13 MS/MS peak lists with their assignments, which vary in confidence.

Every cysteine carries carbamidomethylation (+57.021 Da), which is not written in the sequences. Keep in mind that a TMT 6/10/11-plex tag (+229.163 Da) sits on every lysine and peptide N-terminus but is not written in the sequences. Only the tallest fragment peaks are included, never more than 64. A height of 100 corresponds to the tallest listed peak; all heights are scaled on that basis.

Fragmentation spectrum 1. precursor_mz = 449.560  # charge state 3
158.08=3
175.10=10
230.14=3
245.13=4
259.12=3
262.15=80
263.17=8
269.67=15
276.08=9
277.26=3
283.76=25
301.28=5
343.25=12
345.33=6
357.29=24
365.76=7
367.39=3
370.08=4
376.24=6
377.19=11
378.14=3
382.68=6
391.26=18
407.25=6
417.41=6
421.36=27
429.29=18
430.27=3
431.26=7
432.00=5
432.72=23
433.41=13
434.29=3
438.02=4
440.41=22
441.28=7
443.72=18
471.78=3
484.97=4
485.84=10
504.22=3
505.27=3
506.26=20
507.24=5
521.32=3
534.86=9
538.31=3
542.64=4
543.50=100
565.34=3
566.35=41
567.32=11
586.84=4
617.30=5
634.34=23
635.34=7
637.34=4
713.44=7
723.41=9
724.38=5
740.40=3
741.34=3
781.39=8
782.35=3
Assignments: 175.10: y1+ | 262.15: y2+ | 377.19: y3+ | 506.26: y4+ | 634.34: y5+ | 781.39: y6+ | 391.26: y6++ | 301.28: b1+ | 429.29: b2+ | 566.35: b3+ | 283.76: b3++ | 713.44: b4+ | 357.29: b4++ | 421.36: b5++ | 485.84: b6++ | 543.50: b7++ | 586.84: b8++ | 158.08: y1-NH3+ | 538.31: a3+ | 443.72: precursor-H2O+++ | 378.14: y3+ isotope | 430.27: b2+ isotope | 507.24: y4+ isotope | 567.32: b3+ isotope | 635.34: y5+ isotope | 782.35: y6+ isotope
Possible identities:
1. AQHFQEN(+0.98)SR (99%)
Matched intensity: 67%
Bonds covered: 8 of 8
Order taken from the database: none

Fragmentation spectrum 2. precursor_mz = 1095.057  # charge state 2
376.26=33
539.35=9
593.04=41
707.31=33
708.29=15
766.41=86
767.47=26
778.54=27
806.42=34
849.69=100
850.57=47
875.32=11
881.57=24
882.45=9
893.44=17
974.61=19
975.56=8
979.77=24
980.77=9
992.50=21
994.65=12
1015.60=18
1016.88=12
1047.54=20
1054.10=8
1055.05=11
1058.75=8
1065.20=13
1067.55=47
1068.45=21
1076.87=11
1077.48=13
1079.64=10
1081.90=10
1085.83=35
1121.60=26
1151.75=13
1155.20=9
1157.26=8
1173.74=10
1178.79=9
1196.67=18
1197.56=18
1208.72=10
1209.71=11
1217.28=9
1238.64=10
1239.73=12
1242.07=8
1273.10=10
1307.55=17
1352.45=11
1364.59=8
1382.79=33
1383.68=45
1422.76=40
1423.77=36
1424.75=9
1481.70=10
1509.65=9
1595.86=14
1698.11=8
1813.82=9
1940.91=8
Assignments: 376.26: y1+ | 766.41: y5+ | 881.57: y6+ | 1067.55: y8+ | 1196.67: y9+ | 1382.79: y11+ | 1481.70: y12+ | 1595.86: y13+ | 707.31: b4+ | 806.42: b5+ | 893.44: b6+ | 992.50: b7+ | 1121.60: b8+ | 1208.72: b9+ | 1307.55: b10+ | 1422.76: b11+ | 1509.65: b12+ | 1364.59: y11-H2O+ | 974.61: b7-H2O+ | 1085.83: precursor-H2O++ | 708.29: b4+ isotope | 767.47: y5+ isotope | 882.45: y6+ isotope | 1068.45: y8+ isotope | 1423.77: b11+ isotope
Possible identities:
1. SFENVSVESVDSSSEK as its M+1 isotope (99%)
Matched intensity: 50%
Bonds covered: 11 of 15
Order taken from the database: S1-E3, S13-E15

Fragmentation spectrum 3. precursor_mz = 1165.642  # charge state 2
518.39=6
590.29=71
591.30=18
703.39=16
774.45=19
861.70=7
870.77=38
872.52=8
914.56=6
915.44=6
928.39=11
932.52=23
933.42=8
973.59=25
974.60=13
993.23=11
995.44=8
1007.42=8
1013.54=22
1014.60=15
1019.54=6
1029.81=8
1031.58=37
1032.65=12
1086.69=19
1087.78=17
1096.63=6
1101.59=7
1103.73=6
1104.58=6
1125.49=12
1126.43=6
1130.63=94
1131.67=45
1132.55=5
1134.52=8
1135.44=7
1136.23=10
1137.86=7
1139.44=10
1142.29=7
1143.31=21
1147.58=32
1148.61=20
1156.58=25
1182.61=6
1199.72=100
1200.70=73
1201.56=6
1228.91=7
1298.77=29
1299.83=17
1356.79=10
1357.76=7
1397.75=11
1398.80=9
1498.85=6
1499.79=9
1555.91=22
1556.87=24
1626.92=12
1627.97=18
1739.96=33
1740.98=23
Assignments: 872.52: y5+ | 973.59: y6+ | 1199.72: y8+ | 1298.77: y9+ | 1397.75: y10+ | 1498.85: y11+ | 1555.91: y12+ | 1626.92: y13+ | 1739.96: y14+ | 870.77: y14++ | 590.29: b4+ | 703.39: b5+ | 774.45: b6+ | 932.52: b8+ | 1031.58: b9+ | 1130.63: b10+ | 1356.79: b12+ | 1182.61: y8-NH3+ | 861.70: y14-H2O++ | 914.56: b8-H2O+ | 1013.54: b9-H2O+ | 591.30: b4+ isotope | 933.42: b8+ isotope | 974.60: y6+ isotope | 1014.60: b9-H2O+ isotope | 1032.65: b9+ isotope | 1131.67: b10+ isotope | 1200.70: y8+ isotope | 1299.83: y9+ isotope | 1357.76: b12+ isotope | 1398.80: y10+ isotope | 1556.87: y12+ isotope | 1740.98: y14+ isotope
Possible identities:
1. STGDIAGTVVPETNKEPR as its M+1 isotope (99%)
Matched intensity: 72%
Bonds covered: 9 of 17
Order taken from the database: S1-D4, P11-E12, N14-R18

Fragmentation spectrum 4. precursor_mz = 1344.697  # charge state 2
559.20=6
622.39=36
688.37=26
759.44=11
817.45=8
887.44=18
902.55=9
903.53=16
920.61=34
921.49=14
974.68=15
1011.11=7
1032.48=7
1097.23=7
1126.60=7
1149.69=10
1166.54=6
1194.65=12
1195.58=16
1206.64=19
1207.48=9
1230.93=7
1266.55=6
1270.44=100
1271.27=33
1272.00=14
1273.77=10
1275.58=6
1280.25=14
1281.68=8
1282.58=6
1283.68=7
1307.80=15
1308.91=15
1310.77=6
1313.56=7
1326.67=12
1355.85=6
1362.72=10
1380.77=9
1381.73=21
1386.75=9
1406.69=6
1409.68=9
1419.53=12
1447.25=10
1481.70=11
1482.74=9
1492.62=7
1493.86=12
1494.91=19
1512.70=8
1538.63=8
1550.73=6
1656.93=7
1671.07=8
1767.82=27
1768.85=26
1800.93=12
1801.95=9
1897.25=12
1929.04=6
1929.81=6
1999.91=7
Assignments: 622.39: y3+ | 920.61: y6+ | 1149.69: y9+ | 1206.64: y10+ | 1307.80: y11+ | 1406.69: y12+ | 1493.86: y13+ | 1656.93: y14+ | 1800.93: y16+ | 1929.04: y18+ | 1999.91: y19+ | 559.20: b3+ | 688.37: b4+ | 759.44: b5+ | 887.44: b7+ | 974.68: b8+ | 1194.65: b10+ | 1281.68: b11+ | 1380.77: b12+ | 1481.70: b13+ | 1538.63: b14+ | 1767.82: b17+ | 902.55: y6-H2O+ | 903.53: y6-NH3+ | 1362.72: b12-H2O+ | 1166.54: a10+ | 921.49: y6+ isotope | 1207.48: y10+ isotope | 1282.58: b11+ isotope | 1308.91: y11+ isotope | 1482.74: b13+ isotope | 1768.85: b17+ isotope | 1801.95: y16+ isotope
Possible identities:
1. TEVEAGASGYSVTGGGDQGIFVK as its M+1 isotope (99%)
Matched intensity: 52%
Bonds covered: 13 of 22
Order taken from the database: T1-V3, G6-A7, G15-D17, Q18-I20, F21-K23

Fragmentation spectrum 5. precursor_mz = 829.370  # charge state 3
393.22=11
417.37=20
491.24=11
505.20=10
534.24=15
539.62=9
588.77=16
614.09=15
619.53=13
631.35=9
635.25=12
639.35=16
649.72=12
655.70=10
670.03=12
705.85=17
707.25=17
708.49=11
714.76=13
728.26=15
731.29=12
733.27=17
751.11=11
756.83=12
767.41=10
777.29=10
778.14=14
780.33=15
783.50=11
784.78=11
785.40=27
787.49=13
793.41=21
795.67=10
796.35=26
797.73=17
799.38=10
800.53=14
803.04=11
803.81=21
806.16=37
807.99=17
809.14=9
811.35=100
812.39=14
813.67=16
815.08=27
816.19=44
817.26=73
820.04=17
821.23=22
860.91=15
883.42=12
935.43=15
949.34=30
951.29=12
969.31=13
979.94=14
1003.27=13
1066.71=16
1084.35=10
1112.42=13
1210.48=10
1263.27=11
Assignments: 949.34: y10+ | 1112.42: y11+ | 803.04: y17++ | 969.31: b9+
Possible identities:
1. GSSSGGGYSSGSSSYGSGGRQ(+0.98)SGSR (45%)

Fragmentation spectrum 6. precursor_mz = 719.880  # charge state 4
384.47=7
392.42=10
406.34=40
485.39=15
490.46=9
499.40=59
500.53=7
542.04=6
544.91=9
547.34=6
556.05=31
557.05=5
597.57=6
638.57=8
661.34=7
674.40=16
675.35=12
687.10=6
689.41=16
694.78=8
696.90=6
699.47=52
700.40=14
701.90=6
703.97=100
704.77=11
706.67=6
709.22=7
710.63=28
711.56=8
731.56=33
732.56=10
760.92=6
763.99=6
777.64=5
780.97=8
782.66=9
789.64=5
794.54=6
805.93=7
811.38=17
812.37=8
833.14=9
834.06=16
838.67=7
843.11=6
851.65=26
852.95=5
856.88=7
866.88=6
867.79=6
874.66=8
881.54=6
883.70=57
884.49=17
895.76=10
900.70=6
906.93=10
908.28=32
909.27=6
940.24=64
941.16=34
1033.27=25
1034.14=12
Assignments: 731.56: y7+ | 544.91: y8++ | 782.66: y12++ | 833.14: y13++ | 883.70: y14++ | 940.24: y15++ | 1033.27: y16++ | 689.41: y16+++ | 674.40: b4+ | 811.38: b5+ | 406.34: b5++ | 499.40: b6++ | 780.97: b11++ | 834.06: b18+++ | 556.05: b7++ or y13+++ | 732.56: y7+ isotope | 812.37: b5+ isotope
Possible identities:
1. VCANHWITTTM(+15.99)NLKPLSGSDR as its M+1 isotope (99%)
Matched intensity: 42%
Bonds covered: 10 of 20
Order taken from the database: V1-N4, T10-M11, N12-L13, P15-G18, S19-R21

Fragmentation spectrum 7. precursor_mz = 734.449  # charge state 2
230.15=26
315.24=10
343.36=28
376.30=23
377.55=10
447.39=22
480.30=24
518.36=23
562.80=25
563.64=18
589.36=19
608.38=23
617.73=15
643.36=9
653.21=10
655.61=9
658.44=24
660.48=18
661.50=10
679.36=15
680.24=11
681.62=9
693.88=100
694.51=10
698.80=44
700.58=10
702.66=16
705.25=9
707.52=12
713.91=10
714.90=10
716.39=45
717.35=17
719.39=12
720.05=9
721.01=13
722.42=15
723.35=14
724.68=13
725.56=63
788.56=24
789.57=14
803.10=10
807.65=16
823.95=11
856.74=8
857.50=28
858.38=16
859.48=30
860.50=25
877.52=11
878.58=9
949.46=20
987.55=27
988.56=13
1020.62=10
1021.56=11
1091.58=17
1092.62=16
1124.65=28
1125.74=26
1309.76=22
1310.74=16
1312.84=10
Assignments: 376.30: y1+ | 447.39: y2+ | 518.36: y3+ | 589.36: y4+ | 660.48: y5+ | 788.56: y6+ | 859.48: y7+ | 987.55: y8+ | 1124.65: y9+ | 562.80: y9++ | 343.36: b1+ | 480.30: b2+ | 608.38: b3+ | 679.36: b4+ | 949.46: b7+ | 1020.62: b8+ | 1091.58: b9+ | 315.24: a1+ | 789.57: y6+ isotope | 988.56: y8+ isotope
Possible identities:
1. IHQAQAAAAK as its M+1 isotope (99%)
Matched intensity: 34%
Bonds covered: 9 of 9
Order taken from the database: none

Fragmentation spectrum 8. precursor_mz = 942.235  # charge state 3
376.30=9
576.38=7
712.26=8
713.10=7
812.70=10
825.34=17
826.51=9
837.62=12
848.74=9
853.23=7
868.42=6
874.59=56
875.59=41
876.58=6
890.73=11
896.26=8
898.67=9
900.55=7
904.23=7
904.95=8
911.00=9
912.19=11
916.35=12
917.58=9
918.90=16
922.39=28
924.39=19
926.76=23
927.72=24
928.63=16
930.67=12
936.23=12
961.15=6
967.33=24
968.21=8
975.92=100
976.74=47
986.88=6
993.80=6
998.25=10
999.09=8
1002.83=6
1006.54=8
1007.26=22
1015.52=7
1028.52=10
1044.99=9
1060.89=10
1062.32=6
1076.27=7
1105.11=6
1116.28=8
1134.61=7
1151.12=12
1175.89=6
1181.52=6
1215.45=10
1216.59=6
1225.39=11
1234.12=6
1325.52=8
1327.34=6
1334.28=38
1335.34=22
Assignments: 376.30: y1+ | 576.38: y3+ | 874.59: y6+ | 812.70: b5+ | 712.26: b10++ | 825.34: b12++ | 975.92: b15++ | 900.55: y14-H2O++ | 936.23: precursor-H2O+++
Possible identities:
1. TIVIRPPFLRPEVSDGQITVK as its M+1 isotope (65%)

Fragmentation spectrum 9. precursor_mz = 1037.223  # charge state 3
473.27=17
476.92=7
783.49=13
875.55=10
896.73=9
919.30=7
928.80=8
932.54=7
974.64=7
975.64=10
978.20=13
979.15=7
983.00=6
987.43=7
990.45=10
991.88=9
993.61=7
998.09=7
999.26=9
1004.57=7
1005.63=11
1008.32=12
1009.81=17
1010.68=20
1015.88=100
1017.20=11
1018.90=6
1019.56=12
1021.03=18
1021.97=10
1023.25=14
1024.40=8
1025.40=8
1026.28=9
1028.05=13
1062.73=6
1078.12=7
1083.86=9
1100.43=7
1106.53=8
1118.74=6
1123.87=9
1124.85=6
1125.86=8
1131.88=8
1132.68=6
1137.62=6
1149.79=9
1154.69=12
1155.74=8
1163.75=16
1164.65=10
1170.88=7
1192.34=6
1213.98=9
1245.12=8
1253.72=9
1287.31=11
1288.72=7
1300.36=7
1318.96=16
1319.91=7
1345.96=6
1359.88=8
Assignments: 473.27: y2+ | 783.49: y4+ | 1154.69: y7+ | 1253.72: y8+ | 875.55: b6+ | 932.54: b7+ | 928.80: b15++ | 978.20: b16++ | 1163.75: b19++ | 1245.12: b20++ | 1318.96: b21++ | 1137.62: y7-NH3+ | 1155.74: y7+ isotope
Possible identities:
1. AIANLYGPLM(+15.99)ALNHMVQQDYFPK as its M+1 isotope (50%)
2. AIANLYGPLMALNHM(+15.99)VQQDYFPK as its M+1 isotope (25%)

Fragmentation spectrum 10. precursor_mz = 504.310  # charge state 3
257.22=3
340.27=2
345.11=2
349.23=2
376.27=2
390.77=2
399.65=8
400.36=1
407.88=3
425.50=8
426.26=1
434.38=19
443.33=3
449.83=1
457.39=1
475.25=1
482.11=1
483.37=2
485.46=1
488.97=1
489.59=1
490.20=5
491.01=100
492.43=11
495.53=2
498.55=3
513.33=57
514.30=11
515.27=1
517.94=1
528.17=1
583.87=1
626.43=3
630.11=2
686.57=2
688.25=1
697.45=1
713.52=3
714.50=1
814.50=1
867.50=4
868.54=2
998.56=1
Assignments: 513.33: y5+ | 257.22: y5++ | 626.43: y6+ | 713.52: y7+ | 407.88: y8++ | 399.65: b6++ | 443.33: b7++ | 867.50: b7-H2O+ | 434.38: b7-H2O++ | 491.01: b8-H2O++ | 498.55: precursor-H2O+++ | 514.30: y5+ isotope | 714.50: y7+ isotope | 868.54: b7-H2O+ isotope
Possible identities:
1. APVTVTSLPAGVR(+14.02) (85%)
Matched intensity: 78%
Bonds covered: 4 of 12
Order taken from the database: A1-V5, P9-R13

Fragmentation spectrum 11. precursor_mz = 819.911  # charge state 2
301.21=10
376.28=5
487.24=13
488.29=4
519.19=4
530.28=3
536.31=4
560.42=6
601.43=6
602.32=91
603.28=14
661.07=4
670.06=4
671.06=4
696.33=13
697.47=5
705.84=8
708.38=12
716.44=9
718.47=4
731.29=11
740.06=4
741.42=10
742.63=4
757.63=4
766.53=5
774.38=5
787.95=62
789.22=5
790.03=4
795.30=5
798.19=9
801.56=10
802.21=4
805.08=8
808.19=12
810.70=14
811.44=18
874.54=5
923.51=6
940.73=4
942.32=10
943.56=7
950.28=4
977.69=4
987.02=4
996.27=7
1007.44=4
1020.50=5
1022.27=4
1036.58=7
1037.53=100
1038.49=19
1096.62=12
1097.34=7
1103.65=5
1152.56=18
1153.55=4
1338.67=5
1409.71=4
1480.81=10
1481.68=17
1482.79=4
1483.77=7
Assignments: 376.28: y1+ | 536.31: y2+ | 696.33: y3+ | 923.51: y5+ | 1037.53: y6+ | 1152.56: y7+ | 1338.67: y8+ | 670.06: y8++ | 301.21: b1+ | 487.24: b2+ | 602.32: b3+ | 716.44: b4+ | 1103.65: b7+ | 1020.50: y6-NH3+ | 810.70: precursor-H2O++ | 488.29: b2+ isotope | 603.28: b3+ isotope | 697.47: y3+ isotope | 1038.49: y6+ isotope | 1153.55: y7+ isotope
Possible identities:
1. AWN(+0.98)NQVCCK (80%)
2. AWNN(+0.98)QVCCK (20%)

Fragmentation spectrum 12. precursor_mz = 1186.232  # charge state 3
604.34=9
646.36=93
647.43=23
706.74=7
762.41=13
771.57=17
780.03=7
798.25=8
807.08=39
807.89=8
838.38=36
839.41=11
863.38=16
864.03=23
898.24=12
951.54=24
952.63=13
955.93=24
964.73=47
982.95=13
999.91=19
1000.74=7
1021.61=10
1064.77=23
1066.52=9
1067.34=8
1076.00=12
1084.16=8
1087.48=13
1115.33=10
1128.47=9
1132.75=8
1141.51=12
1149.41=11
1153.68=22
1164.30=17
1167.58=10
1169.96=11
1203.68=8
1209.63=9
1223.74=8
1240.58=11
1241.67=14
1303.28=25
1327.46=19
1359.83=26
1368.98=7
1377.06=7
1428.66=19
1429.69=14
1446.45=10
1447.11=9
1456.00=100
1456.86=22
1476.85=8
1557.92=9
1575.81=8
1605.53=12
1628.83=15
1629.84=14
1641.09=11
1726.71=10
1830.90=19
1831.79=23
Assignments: 604.34: y6+ | 838.38: y8+ | 951.54: y9+ | 1066.52: y10+ | 1153.68: y11+ | 1240.58: y12+ | 1327.46: y13+ | 1428.66: y14+ | 1557.92: y15+ | 1628.83: y16+ | 1830.90: y18+ | 1456.00: y28++ | 646.36: b4+ | 1087.48: b8+ | 706.74: b11++ | 771.57: b12++ | 807.08: b13++ | 964.73: b16++ | 999.91: b17++ | 1064.77: b18++ | 1115.33: b19++ | 1303.28: b23++ | 1359.83: b24++ | 1476.85: b26++ | 1605.53: b29++ | 1641.09: b30++ | 863.38: b14++ or y17-H2O++ | 647.43: b4+ isotope | 839.41: y8+ isotope | 952.63: y9+ isotope | 1429.69: y14+ isotope | 1629.84: y16+ isotope | 1831.79: y18+ isotope
Possible identities:
1. SLTDPSQESHTEAISDAETSSSDISFSGIATR as its M+1 isotope (99%)
Matched intensity: 69%
Bonds covered: 18 of 31
Order taken from the database: S1-D4, P5-E8, S9-T11, S15-D16, S25-F26, S27-I29, T31-R32

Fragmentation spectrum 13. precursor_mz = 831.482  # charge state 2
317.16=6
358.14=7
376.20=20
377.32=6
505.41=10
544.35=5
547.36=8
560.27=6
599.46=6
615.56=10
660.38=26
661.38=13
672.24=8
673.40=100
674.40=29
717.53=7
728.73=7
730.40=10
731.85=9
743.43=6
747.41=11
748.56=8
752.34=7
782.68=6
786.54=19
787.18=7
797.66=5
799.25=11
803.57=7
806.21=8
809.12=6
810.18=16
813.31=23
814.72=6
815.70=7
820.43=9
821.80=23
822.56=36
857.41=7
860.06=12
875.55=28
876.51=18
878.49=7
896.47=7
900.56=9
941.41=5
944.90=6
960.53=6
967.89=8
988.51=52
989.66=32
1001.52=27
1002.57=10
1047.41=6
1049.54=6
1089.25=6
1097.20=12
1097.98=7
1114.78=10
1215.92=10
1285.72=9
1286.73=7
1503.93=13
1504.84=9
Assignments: 376.20: y1+ | 505.41: y2+ | 673.40: y4+ | 786.54: y5+ | 1001.52: y7+ | 1114.78: y8+ | 1215.92: y9+ | 317.16: b1+ | 547.36: b3+ | 660.38: b4+ | 747.41: b5+ | 875.55: b6+ | 988.51: b7+ | 1285.72: b10+ | 358.14: y1-H2O+ | 896.47: y6-H2O+ | 857.41: b6-H2O+ | 960.53: a7+ | 821.80: precursor-H2O++ | 377.32: y1+ isotope | 661.38: b4+ isotope | 674.40: y4+ isotope | 876.51: b6+ isotope | 989.66: b7+ isotope | 1002.57: y7+ isotope | 1286.73: b10+ isotope
Possible identities:
1. SETLSQLPAEK as its M+1 isotope (99%)
Matched intensity: 59%
Bonds covered: 9 of 10
Order taken from the database: P8-A9

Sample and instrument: In terms of species, the sample is from Homo sapiens. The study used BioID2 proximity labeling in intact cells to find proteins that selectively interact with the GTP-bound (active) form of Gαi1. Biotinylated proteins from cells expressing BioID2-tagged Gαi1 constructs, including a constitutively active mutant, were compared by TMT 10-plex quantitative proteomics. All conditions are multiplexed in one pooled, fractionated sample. Reduction with DTT, chloroacetamide alkylation, trypsin digestion, C18 desalting, TMT10plex labeling, pooled, high-pH reversed-phase fractionation into 8 fractions; nano-LC C18 50 cm, Orbitrap Fusion, multinotch SPS-MS3 quantitation. Cleavage enzyme: trypsin. Fragmentation: CID; instrument: Orbitrap Fusion. Low-resolution MS/MS; allow 0.5 m/z on fragment masses.